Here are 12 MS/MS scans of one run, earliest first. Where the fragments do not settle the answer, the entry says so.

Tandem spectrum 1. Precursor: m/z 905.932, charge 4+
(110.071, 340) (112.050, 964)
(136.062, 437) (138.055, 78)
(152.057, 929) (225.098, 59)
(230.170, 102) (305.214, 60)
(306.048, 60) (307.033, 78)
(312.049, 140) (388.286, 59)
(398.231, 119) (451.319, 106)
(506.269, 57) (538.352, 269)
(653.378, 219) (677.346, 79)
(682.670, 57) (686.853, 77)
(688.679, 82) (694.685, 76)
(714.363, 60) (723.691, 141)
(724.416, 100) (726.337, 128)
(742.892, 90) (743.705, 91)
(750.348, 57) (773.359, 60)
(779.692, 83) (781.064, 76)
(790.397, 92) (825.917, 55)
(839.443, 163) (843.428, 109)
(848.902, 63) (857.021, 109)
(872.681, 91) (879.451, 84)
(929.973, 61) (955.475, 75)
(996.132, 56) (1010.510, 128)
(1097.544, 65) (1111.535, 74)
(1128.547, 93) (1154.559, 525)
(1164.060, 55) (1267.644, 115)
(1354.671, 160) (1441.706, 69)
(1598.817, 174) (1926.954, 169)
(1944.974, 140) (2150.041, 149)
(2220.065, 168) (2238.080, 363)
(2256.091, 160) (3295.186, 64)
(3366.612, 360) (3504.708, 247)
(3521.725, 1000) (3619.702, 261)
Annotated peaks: y1 +K(+304.21) (451.319), y2 +S (538.352), y3 +D (653.378), y4 +A (724.416), y5 +D (839.443), y7 +GN (1010.510), y8 +S (1097.544), y9 +G (1154.559), y10 +I (1267.644), y11 +S (1354.671), y12 +S (1441.706), b12^2+ (848.902), y20-NH3^2+ (1111.535), b4-H3PO4^2+ (398.231), b6-H3PO4^2+ (506.269), b10-H2O^2+ (726.337), b11-H3PO4^2+ (742.892), b12-H3PO4 (1598.817), b13-H3PO4^2+ (843.428), b16-H3PO4 (1944.974), b19-H3PO4 (2256.091), b19-H3PO4^2+ (1128.547), immonium H (110.071), tag ion (305.214)
Proposed peptides: {"(+304.21)-RQHS(+79.97)SESVSSINSATSHSSIGSGNDADSK(+304.21)": "95%"}
PTMs: a TMTpro tag on the N-terminus, phosphorylation on S4 and a TMTpro tag on K29; Cleavages seen: 12 of 28

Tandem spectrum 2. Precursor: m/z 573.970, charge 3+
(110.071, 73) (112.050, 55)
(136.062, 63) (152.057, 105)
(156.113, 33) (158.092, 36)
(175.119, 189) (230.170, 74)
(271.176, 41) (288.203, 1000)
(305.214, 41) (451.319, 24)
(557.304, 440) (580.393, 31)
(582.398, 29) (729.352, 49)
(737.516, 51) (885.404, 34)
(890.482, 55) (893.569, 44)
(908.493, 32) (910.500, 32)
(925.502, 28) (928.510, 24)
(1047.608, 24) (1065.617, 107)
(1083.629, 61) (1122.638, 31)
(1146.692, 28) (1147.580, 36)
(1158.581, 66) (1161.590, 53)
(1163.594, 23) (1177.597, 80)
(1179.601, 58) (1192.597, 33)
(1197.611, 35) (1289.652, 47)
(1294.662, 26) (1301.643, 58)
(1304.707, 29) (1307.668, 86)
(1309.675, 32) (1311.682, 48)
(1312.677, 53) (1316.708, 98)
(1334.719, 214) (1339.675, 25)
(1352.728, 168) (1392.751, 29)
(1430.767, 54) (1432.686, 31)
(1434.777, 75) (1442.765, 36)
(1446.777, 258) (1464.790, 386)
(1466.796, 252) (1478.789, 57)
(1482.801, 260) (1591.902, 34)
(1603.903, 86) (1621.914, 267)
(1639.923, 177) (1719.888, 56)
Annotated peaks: y1 +R (175.119), y2 +L (288.203), y5 +GPD (557.304), y7 +GD (729.352), b1 +(+304.21)-K(+304.21) (737.516), b5 (1163.594), b8 +GPD (1432.686), y1-NH3 (158.092), y2-NH3 (271.176), y9-H3PO4 (885.404), b3-H3PO4 (893.569), b5-H3PO4 (1065.617), b6-H3PO4 (1122.638), b8-H3PO4 (1334.719), prec (1719.888), tag ion (305.214)
Proposed peptides: {"(+304.21)-K(+304.21)SS(+79.97)GDGPDLR": "75%", "(+304.21)-K(+304.21)S(+79.97)SGDGPDLR": "20%"}
Localization is not certain.

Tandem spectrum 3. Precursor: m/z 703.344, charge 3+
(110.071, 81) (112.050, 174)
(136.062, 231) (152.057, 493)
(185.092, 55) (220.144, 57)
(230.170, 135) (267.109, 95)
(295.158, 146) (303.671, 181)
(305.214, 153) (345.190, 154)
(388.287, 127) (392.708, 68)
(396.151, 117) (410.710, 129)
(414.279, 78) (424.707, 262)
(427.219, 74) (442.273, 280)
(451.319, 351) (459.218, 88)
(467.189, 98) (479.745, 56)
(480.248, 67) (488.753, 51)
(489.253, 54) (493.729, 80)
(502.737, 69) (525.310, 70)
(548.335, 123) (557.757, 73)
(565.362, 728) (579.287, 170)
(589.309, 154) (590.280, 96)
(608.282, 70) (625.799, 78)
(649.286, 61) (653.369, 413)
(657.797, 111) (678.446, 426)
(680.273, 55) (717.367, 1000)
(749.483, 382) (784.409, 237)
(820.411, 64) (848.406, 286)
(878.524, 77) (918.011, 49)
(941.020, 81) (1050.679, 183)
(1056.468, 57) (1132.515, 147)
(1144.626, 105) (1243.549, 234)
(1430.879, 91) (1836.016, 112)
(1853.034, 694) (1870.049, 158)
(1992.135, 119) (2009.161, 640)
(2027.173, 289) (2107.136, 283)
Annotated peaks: y1 +K(+304.21) (451.319), y2 +N (565.362), y3 +L (678.446), y4 +A (749.483), y5 +E (878.524), b1 +(+304.21)-H (442.273), b2 +M(+15.99) (589.309), b2^2+ (295.158), b3 +Q (717.367), b4 +M (848.406), b4^2+ (424.707), b8^2+ (680.273), y2-NH3 (548.335), b2-CH4SO (525.310), b3-CH4SO (653.369), b4-CH4SO (784.409), b5-H3PO4^2+ (459.218), b6-H3PO4^2+ (502.737), b7-H3PO4 (1132.515), a1 (414.279), a4 (820.411), immonium H (110.071), tag ion (305.214)
Proposed peptides: {"(+304.21)-HM(+15.99)QMS(+79.97)SQEALNK(+304.21)": "95%"}
PTMs: a TMTpro tag on the N-terminus, oxidation on M2, phosphorylation on S5 and a TMTpro tag on K12; Cleavages seen: 9 of 11

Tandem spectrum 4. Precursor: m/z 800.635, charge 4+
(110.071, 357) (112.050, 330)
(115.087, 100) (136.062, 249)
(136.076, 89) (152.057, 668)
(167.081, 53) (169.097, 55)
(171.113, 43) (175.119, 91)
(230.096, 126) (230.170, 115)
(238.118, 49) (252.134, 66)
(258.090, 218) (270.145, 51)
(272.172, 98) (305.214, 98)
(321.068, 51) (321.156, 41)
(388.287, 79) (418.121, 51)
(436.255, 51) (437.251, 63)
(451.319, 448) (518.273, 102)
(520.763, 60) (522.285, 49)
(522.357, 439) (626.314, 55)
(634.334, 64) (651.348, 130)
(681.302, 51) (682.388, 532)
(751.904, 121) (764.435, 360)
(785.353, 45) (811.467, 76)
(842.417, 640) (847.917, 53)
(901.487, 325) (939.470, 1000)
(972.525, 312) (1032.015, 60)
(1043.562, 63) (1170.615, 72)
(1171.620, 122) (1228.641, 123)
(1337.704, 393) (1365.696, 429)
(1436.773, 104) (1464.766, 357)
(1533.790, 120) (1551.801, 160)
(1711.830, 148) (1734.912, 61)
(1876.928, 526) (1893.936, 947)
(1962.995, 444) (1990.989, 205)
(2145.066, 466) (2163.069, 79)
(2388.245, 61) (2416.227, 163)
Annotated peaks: y1 +K(+304.21) (451.319), y2 +A (522.357), y3 +C(+57.02) (682.388), y4 +C(+57.02) (842.417), y5 +P (939.470), y6^2+ +T (520.763), b1 +(+304.21)-M (436.255), b3 +TN (651.348), b4 +L (764.435), b5 +H (901.487), b6 +A (972.525), b7 +A (1043.562), b7^2+ (522.285), b8 +Q (1171.620), b9 +G (1228.641), b10 +H (1365.696), b11 +V (1464.766), b12 +S (1551.801), b13 +C(+57.02) (1711.830), b12-H2O (1533.790), b15-H3PO4 (1893.936), b16-H3PO4 (1990.989), b18-H3PO4 (2163.069), a10 (1337.704), a11 (1436.773), PA internal (169.097), PC(+57.02)-CO internal (230.096), PAT-H2O internal (252.134), PC(+57.02) internal (258.090), PAT internal (270.145), C(+57.02)C(+57.02) internal (321.068), PC(+57.02)C(+57.02) internal (418.121), immonium H (110.071), tag ion (305.214)
Proposed peptides: {"(+304.21)-MTNLHAAQGHVSC(+57.02)LS(+79.97)PATPC(+57.02)C(+57.02)AK(+304.21)": "80%", "(+304.21)-MTNLHAAQGHVSC(+57.02)LSPAT(+79.97)PC(+57.02)C(+57.02)AK(+304.21)": "15%"}
Localization is not certain.

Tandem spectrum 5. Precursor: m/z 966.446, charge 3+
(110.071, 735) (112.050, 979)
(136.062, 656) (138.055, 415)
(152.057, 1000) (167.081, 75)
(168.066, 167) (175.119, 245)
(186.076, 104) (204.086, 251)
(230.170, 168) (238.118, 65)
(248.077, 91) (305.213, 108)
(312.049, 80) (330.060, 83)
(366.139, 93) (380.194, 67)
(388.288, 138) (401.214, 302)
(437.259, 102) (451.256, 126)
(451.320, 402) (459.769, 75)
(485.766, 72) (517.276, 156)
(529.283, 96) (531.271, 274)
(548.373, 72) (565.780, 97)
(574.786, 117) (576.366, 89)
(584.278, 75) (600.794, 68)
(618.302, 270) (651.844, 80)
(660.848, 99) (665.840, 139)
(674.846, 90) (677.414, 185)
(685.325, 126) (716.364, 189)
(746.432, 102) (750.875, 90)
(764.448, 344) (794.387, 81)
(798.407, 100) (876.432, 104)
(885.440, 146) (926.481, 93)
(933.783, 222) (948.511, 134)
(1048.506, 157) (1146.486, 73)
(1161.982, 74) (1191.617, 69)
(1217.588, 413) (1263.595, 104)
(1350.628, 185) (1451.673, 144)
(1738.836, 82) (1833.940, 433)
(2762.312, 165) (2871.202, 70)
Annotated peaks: y1 +R (175.119), y3 +PE (401.214), y10 (1146.486), b3 +(+304.21)-GTL (576.366), b4 +T (677.414), b5 +S (764.448), b6^2+ +H (451.256), b7^2+ +C(+57.02) (531.271), b8^2+ +S (574.786), b9^2+ +S (618.302), b10^2+ +L (674.846), b14^2+ (876.432), y6-H3PO4 (584.278), y7-H3PO4 (685.325), y8-H3PO4 (798.407), y9-H3PO4 (885.440), y10-H3PO4 (1048.506), y12-H3PO4 (1263.595), y13-H3PO4 (1350.628), y14-H3PO4 (1451.673), y17-H3PO4 (1738.836), b5-H2O (746.432), b8-H2O^2+ (565.780), b9-H2O (1217.588), b10-H2O^2+ (665.840), b11-H2O^2+ (716.364), a3 (548.373), prec-H3PO4^3+ (933.783), immonium H (110.071), tag ion (305.213)
Proposed peptides: {"(+304.21)-GTLTSHC(+57.02)SSLTSSQYSLTGGS(+79.97)PER": "98%"}
PTMs: a TMTpro tag on the N-terminus, carbamidomethylation on C7 and phosphorylation on S21; Cleavages seen: 11 of 23

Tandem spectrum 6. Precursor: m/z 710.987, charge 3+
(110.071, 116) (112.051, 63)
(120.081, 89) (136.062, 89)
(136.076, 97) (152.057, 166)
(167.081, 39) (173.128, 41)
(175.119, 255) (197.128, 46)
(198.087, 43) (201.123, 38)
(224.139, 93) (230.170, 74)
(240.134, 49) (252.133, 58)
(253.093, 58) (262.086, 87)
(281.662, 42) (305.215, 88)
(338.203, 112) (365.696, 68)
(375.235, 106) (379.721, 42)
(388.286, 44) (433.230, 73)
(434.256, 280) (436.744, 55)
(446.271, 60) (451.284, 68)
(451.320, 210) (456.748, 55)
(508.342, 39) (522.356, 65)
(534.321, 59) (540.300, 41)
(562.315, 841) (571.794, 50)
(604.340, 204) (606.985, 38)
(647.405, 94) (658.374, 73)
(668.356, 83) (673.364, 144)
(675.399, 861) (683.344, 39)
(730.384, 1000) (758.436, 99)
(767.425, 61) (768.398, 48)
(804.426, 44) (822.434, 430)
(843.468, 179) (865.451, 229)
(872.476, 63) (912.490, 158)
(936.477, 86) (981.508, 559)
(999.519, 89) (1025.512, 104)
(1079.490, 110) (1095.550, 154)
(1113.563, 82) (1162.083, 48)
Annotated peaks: y1 +R (175.119), y3 +SL (375.235), y4 +A (446.271), y6 +GT (604.340), b1 +(+304.21)-E (434.256), b2 +Q (562.315), b3 +L (675.399), b4 +M(+15.99) (822.434), b5 +N (936.477), y7-H3PO4 (673.364), y8-H3PO4 (730.384), y8-H3PO4^2+ (365.696), y9-H3PO4 (843.468), b3-NH3 (658.374), b4-CH4SO (758.436), b4-H2O (804.426), b5-CH4SO (872.476), a2 (534.321), a3 (647.405), SL-CO internal (173.128), SL internal (201.123), M(+15.99)N internal (262.086), tag ion (305.215)
Proposed peptides: {"(+304.21)-EQLM(+15.99)NSS(+79.97)LGS(+79.97)GTASLR": "50%", "(+304.21)-EQLM(+15.99)NS(+79.97)SLGS(+79.97)GTASLR": "50%"}
Localization is not certain.

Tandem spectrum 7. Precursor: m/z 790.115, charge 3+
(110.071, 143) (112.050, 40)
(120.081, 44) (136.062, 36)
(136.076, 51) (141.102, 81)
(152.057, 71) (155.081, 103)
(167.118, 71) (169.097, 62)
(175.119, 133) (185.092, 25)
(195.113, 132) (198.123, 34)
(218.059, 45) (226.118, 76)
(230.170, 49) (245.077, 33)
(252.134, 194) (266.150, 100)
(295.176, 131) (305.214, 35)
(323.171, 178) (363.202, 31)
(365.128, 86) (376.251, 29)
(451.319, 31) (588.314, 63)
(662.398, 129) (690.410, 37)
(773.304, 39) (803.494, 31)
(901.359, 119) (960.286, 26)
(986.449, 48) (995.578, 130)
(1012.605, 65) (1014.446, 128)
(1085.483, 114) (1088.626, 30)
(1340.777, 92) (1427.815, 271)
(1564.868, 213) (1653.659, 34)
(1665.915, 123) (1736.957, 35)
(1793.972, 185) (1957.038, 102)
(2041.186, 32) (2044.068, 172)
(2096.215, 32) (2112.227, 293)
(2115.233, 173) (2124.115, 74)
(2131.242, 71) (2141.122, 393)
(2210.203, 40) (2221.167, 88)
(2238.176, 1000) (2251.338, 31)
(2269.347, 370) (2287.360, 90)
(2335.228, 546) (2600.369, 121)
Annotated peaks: b1 +(+304.21)-A (376.251), b4 +TVN (690.410), b5 +L (803.494), b8 +LGD (1088.626), tag ion (305.214)
Proposed peptides: {"(+304.21)-ATVNLLGDEK(+304.21)K(+304.21)S(+79.97)T": "90%"}
PTMs: a TMTpro tag on the N-terminus, a TMTpro tag on K10, a TMTpro tag on K11 and phosphorylation on S12; Cleavages seen: 4 of 12

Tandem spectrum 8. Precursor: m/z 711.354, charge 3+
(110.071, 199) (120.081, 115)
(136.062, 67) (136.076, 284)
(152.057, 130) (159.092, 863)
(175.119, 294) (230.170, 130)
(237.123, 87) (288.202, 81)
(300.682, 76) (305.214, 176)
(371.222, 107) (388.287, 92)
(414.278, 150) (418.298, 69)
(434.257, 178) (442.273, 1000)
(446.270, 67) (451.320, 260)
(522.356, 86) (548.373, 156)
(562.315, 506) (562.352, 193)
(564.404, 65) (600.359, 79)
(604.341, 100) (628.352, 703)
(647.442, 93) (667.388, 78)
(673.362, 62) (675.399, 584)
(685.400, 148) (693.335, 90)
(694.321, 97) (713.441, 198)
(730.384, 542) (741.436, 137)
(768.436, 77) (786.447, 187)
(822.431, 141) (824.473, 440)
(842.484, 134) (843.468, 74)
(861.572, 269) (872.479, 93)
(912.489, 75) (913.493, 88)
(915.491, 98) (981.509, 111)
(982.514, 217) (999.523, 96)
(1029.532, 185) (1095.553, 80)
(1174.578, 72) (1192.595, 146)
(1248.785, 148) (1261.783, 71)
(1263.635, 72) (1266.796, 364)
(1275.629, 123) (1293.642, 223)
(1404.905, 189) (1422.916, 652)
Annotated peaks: y1 +R (175.119), y2 +L (288.202), b1 +(+304.21)-H (442.273), b2 +W (628.352), b3 +I (741.436), b3^2+ (371.222), b4 +T (842.484), y6-H3PO4 (685.400), y7-H3PO4 (786.447), y8-H3PO4 (915.491), y9-H3PO4 (1029.532), y10-H3PO4 (1192.595), y11-H3PO4 (1293.642), b4-H2O (824.473), a1 (414.278), a2 (600.359), a3 (713.441), immonium H (110.071), immonium Y (136.076), immonium W (159.092), tag ion (305.214)
Proposed peptides: {"(+304.21)-HWITYNETS(+79.97)SQLLR": "50%", "(+304.21)-HWITYNETSS(+79.97)QLLR": "45%"}
Localization is not certain.

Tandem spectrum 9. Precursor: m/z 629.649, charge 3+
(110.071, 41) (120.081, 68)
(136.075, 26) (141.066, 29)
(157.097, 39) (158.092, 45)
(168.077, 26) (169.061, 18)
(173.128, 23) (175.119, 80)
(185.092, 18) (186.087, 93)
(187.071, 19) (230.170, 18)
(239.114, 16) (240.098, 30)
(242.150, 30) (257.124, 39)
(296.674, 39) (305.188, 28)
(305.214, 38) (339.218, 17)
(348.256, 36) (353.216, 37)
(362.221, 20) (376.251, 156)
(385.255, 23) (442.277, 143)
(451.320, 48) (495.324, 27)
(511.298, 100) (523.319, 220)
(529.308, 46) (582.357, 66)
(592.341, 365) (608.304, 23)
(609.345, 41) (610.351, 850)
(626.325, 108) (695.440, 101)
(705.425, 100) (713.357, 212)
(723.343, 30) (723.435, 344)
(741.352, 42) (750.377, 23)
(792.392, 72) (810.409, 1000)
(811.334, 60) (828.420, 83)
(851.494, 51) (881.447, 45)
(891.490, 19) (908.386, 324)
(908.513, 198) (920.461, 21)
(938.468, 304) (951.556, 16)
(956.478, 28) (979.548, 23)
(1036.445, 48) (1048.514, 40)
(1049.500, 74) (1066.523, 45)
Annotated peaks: y1 +R (175.119), y3 +PL (385.255), y4 +G (442.277), y7 +SDS(+79.97) (811.334), y8 +P (908.386), y10 +GA (1036.445), b1 +(+304.21)-A (376.251), b2 +F (523.319), b3 +S (610.351), b4 +I (723.435), b5 +Q (851.494), b6 +G (908.513), b7 +A (979.548), y1-NH3 (158.092), y5-H3PO4 (511.298), y6-H3PO4 (626.325), y7-H3PO4 (713.357), y8-H3PO4 (810.409), y9-H3PO4 (881.447), y10-H3PO4 (938.468), y11-H3PO4 (1066.523), b3-H2O (592.341), b4-H2O (705.425), b6-NH3 (891.490), a1 (348.256), a2 (495.324), a3 (582.357), a4 (695.440), a7 (951.556), PS-CO internal (157.097), PS internal (185.092), QG internal (186.087), IQ internal (242.150), QGA internal (257.124), immonium F (120.081), tag ion (305.214)
Proposed peptides: {"(+304.21)-AFSIQGAPSDS(+79.97)GPLR": "60%", "(+304.21)-AFSIQGAPS(+79.97)DSGPLR": "40%"}
Localization is not certain.

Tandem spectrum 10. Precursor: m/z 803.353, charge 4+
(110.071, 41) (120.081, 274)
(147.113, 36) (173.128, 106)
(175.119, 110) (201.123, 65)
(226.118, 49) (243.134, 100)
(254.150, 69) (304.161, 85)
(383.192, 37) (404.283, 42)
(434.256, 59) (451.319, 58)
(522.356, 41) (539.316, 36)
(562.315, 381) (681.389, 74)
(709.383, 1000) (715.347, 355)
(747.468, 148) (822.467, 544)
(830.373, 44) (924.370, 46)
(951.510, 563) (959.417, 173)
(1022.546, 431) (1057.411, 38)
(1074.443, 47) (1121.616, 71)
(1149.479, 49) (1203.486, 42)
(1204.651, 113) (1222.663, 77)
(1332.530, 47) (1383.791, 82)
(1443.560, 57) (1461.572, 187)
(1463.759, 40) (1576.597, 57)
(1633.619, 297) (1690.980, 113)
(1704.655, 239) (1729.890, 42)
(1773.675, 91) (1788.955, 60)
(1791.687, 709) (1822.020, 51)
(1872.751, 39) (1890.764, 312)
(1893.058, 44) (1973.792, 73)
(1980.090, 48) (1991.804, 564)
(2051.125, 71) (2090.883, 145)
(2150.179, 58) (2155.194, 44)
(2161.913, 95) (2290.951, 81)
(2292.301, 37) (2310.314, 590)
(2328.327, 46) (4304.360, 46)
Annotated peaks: y1 +R (175.119), y2 +E (304.161), b1 +(+304.21)-E (434.256), b2 +Q (562.315), b3 +F (709.383), b4 +L (822.467), b5 +E (951.510), b6 +A (1022.546), b7 +V (1121.616), b8 +T (1222.663), y6-H3PO4 (715.347), y7-H3PO4 (830.373), y8-H3PO4 (959.417), y9-H3PO4 (1074.443), y10-H3PO4 (1203.486), y11-H3PO4 (1332.530), y12-H3PO4 (1461.572), y13-H3PO4 (1576.597), y14-H3PO4 (1633.619), y15-H3PO4 (1704.655), y16-H3PO4 (1791.687), y17-H3PO4 (1890.764), y18-H3PO4 (1991.804), y19-H3PO4 (2090.883), y20-H3PO4 (2161.913), y21-H3PO4 (2290.951), b8-H2O (1204.651), a3 (681.389), VT-CO internal (173.128), VT internal (201.123), LE internal (243.134), immonium F (120.081)
Proposed peptides: {"(+304.21)-EQFLEAVTVSAGDEEEDEDGS(+79.97)REER": "99%"}
PTMs: a TMTpro tag on the N-terminus and phosphorylation on S21; Cleavages seen: 10 of 24

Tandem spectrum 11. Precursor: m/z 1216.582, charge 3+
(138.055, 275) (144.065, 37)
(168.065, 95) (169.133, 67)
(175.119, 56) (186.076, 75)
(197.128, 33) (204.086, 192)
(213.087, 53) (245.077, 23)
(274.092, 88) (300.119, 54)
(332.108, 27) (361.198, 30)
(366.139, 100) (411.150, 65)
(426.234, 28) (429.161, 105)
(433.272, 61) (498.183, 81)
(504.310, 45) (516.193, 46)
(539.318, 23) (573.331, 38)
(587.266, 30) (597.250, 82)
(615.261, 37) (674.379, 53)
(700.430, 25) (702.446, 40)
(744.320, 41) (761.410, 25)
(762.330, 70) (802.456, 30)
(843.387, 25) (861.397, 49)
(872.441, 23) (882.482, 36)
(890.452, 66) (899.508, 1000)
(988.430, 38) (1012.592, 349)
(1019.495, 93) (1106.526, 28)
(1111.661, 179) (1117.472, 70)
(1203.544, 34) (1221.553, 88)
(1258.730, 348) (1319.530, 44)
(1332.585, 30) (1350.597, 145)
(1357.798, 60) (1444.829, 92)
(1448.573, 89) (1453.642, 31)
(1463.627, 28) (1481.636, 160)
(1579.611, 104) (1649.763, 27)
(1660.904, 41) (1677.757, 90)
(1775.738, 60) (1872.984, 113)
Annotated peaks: y1 +R (175.119), y2 +W (361.198), y7 (802.456), y8 +P (899.508), y9 +I (1012.592), y10 +V (1111.661), y11 +F (1258.730), y12 +V (1357.798), y13 +S (1444.829), y15 +SE (1660.904), y17 +PD (1872.984), b1 +(+304.21)-Q (433.272), b2 +A (504.310), b6 (988.430), b7 +E (1117.472), b9 +SD (1319.530), b10 +E (1448.573), b11 +M (1579.611), b13 +PV (1775.738), y8-NH3 (882.482), b3-H3PO4 (573.331), b4-H3PO4 (674.379), b5-H3PO4 (761.410), b6-H3PO4 (890.452), b7-H3PO4 (1019.495), b8-H3PO4 (1106.526), b9-H3PO4 (1221.553), b10-H3PO4 (1350.597), b11-H3PO4 (1481.636), b13-H3PO4 (1677.757), PV-CO internal (169.133), PV internal (197.128), PD internal (213.087), DE internal (245.077), PDS internal (300.119), ESD internal (332.108), PGSAL internal (426.234), PDSE internal (429.161), PDSES internal (516.193), PGSALL internal (539.318), PDSESV internal (615.261)
Proposed peptides: {"(+304.21)-QAS(+79.97)TSEESDEMPVPDSESVFVIPGSALLWR": "70%", "(+304.21)-QAST(+79.97)SEESDEMPVPDSESVFVIPGSALLWR": "15%", "(+304.21)-QASTS(+79.97)EESDEMPVPDSESVFVIPGSALLWR": "10%"}
Localization is not certain.

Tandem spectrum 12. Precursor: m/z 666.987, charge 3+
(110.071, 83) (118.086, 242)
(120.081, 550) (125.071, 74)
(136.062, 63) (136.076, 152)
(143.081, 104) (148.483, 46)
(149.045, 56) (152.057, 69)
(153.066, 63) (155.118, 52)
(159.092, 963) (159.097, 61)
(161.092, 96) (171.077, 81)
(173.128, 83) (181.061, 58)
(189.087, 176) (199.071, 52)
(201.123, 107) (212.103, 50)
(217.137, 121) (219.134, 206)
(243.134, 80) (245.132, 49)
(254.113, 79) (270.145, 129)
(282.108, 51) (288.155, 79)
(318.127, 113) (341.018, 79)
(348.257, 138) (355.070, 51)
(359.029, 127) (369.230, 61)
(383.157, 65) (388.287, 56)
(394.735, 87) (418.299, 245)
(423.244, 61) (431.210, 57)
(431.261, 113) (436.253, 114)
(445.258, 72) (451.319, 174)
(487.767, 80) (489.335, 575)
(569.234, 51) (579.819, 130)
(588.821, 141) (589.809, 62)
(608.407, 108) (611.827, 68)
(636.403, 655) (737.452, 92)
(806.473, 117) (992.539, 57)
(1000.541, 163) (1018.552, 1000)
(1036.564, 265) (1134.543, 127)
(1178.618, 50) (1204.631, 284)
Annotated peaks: y1 +V (118.086), y2 +T (219.134), b1 +(+304.21)-L (418.299), b2 +A (489.335), b3 +F (636.403), b4 +T (737.452), b7 +S(+79.97)TE (1134.543), y2-H2O (201.123), y3-H2O (288.155), b5-H3PO4 (806.473), b7-H3PO4 (1036.564), a3 (608.407), ST-CO internal (161.092), ST-H2O internal (171.077), ST internal (189.087), ML-CO internal (217.137), LE internal (243.134), ML internal (245.132), WM internal (318.127), WML internal (431.210), immonium F (120.081), immonium W (159.092)
Proposed peptides: {"(+304.21)-LAFTS(+79.97)TEWMLESTV": "80%", "(+304.21)-LAFTST(+79.97)EWMLESTV": "15%"}
Localization is not certain.

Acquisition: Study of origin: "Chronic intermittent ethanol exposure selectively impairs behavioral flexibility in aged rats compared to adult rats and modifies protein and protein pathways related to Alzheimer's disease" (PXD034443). Sampled organism(s): Rattus norvegicus. Sample details: material: hippocampus; time: young adult (8 weeks old at start); extract: phosphopeptide enrichment; tmt mix: ethanol gavage and water gavage rats; fraction: 10. Proteolytic enzyme: trypsin. Acquired on Q Exactive HF.